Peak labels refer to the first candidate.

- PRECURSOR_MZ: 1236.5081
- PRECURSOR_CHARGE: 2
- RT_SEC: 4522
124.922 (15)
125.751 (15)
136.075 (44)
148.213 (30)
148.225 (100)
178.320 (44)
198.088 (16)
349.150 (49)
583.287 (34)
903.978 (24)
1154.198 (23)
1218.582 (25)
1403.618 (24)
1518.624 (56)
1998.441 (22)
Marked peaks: 136.08 is imm. Y; 349.15 is b3+; 583.29 is y5+; 1518.62 is y12+
Best candidate: NAYYTC[Nethylmaleimide]IDC[Nethylmaleimide]NTTFEGTSYR (prob. 0.60)
Neutral mass: 2471.002 Da

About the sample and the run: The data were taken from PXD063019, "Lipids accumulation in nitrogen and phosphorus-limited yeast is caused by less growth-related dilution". The study covers Yarrowia lipolytica and Rhodotorula toruloides. Experimental condition: strain: IFO0880; material: cells; method: label-free data-dependent acquisition, Orbitrap Fusion Lumos. Digested with trypsin. Precursors were fragmented using HCD.